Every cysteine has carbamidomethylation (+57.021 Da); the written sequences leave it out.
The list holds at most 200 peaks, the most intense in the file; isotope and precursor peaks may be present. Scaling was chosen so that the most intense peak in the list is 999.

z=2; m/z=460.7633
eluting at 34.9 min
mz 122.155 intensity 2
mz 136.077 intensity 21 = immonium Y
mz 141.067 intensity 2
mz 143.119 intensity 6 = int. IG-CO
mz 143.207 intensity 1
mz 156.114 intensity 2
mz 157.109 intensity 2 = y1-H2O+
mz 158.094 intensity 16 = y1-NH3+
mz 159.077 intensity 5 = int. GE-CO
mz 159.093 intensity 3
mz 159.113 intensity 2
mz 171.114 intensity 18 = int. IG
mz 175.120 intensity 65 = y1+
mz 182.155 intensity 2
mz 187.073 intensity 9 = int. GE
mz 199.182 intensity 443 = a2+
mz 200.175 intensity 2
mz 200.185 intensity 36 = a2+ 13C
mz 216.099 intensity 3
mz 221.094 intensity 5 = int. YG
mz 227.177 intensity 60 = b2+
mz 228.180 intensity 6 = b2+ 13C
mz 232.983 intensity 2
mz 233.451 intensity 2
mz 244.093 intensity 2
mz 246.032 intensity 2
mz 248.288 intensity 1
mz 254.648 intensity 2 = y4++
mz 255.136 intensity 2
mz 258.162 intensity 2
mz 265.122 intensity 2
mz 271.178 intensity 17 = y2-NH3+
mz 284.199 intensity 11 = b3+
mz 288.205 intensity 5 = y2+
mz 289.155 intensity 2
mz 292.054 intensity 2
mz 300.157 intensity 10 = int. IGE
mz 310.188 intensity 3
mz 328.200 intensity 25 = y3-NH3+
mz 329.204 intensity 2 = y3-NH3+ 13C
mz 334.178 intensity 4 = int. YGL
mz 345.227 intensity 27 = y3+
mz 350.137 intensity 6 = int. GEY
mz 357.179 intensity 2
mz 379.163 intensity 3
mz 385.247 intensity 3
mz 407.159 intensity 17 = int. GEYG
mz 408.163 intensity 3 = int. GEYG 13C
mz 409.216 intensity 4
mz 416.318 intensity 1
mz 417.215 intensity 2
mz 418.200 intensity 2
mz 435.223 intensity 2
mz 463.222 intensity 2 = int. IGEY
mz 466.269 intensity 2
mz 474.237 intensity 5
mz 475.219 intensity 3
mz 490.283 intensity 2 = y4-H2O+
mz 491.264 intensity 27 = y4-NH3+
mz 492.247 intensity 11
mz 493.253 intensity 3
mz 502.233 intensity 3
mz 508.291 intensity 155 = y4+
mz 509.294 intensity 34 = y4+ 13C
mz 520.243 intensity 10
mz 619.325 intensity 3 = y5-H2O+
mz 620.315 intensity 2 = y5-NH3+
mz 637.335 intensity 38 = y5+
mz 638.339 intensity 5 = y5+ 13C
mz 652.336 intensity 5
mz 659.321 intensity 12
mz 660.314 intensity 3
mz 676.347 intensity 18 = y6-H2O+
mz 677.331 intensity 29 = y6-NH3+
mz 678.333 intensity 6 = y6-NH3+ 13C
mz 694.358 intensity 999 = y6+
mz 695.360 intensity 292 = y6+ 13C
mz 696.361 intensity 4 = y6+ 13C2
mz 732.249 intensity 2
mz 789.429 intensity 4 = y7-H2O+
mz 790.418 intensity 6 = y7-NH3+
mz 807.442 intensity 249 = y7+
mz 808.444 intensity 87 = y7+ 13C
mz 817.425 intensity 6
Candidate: IIGEYGLR
Estimated confidence: favoured, 75%
Next best: LIGEYGLR, outside chance, 20%
Neutral mass: 919.512 Da

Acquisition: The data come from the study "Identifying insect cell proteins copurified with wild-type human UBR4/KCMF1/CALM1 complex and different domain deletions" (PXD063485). organism=Trichoplusia ni. Conditions of this sample: strain: High Five cells; material: purified recombinant human UBR4/KCMF1/CALM1 complex with copurified insect proteins; extract: HisTrap affinity and size-exclusion purification. The peptides result from digestion with trypsin. MS/MS on Orbitrap Exploris 480, fragmentation by HCD.